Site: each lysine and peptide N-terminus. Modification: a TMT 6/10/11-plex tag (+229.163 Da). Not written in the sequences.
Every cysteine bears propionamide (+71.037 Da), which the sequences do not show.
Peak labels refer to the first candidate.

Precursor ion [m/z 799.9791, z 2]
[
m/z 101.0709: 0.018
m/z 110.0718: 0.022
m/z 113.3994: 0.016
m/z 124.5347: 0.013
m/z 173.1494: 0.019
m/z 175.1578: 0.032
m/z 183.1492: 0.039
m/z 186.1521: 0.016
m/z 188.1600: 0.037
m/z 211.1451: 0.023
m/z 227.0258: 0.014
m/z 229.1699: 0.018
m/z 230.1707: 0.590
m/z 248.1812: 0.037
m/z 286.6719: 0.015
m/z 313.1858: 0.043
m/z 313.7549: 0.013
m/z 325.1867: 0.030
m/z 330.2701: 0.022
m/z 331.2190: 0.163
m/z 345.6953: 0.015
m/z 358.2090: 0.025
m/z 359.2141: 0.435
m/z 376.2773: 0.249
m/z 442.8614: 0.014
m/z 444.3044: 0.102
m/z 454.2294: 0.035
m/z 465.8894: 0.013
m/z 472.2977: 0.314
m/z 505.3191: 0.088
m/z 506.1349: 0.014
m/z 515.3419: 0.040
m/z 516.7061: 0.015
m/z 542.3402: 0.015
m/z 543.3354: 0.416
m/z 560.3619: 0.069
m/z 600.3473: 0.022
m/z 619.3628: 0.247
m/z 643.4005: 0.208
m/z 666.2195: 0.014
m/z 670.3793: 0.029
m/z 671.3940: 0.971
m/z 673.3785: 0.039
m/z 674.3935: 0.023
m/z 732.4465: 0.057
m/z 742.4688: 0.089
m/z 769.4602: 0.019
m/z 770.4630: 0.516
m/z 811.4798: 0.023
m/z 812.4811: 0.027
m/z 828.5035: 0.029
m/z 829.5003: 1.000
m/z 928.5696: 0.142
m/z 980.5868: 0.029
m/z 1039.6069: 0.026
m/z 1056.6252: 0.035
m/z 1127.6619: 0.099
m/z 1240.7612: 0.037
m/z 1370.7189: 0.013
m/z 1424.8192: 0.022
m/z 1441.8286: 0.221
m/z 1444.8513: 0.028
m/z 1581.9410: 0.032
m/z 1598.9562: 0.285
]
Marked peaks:
- 376.2773: y1 +K
- 505.3191: y2 +E
- 619.3628: y3 +N
- 732.4465: y4 +I
- 829.5003: y5 +P
- 928.5696: y6 +V
- 1056.6252: y7 +Q
- 1127.6619: y8 +A
- 359.2141: b1 +E
- 472.2977: b2 +L
- 543.3354: b3 +A
- 671.3940: b4 +Q
- 770.4630: b5 +V
- 812.4811: y5-NH3
- 1039.6069: y7-NH3
- 331.2190: a1
- 444.3044: a2
- 515.3419: a3
- 643.4005: a4
- 742.4688: a5
- 1598.9562: p
- 183.1492: int. PI-CO
- 211.1451: int. PI
- 313.1858: int. LAQ
- 325.1867: int. QVP
- 454.2294: int. PINE
- 101.0709: Imm-Q
- 230.1707: cleaved tag
Candidate: ELAQVPINEK
Estimated confidence: 99%
Modifications: only the fixed ones
Monoisotopic mass: 1597.9445 Da
Share of listed intensity explained: 86%
Bonds covered: 9 of 9
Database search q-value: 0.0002
Protein: High affinity cAMP-specific and IBMX-insensitive 3',5'-cyclic phosphodiesterase 8A (Pde8a, O88502)
Protein positions: 255-264
Protein's organism: Mus musculus
Measured neutral mass: 1597.944 Da
Order not fixed by the main ion series: none

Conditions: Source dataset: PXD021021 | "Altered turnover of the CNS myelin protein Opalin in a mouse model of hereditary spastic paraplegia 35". Sample organism: Mus musculus. Sample conditions: material: brain myelin; mixed conditions: wild type and FA2H knockout at 6, 13 and 17 months. Protease for the digest: trypsin. The mass spectrometer used for acquisition was LTQ Orbitrap Velos. Peaks come from MaxQuant's processed lists, in which most multiply charged fragments are given as 1+.